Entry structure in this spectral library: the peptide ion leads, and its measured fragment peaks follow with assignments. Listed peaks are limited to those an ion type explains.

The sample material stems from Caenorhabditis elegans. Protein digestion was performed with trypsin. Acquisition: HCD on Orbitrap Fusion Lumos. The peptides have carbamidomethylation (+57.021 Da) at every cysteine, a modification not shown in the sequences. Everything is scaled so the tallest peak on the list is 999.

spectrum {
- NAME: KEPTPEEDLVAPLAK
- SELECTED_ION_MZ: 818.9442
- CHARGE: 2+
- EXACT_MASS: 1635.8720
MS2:
129.102   283 y1-H2O
171.114   109 internal-VA
199.109   245 internal-PT
218.151   264 y2
240.135   228 b2-H2O
282.183   235 internal-APL
428.288   527 y4
471.174   197 internal-PEED
499.328   355 y5
591.328   920 y11++
598.393   154 y6
690.371   257 y13++
711.475   147 y7
955.537   288 y9
1084.604   176 y10
1181.642   999 y11
1209.596   295 b11
1379.747   496 y13
}
How sure: confident, 99%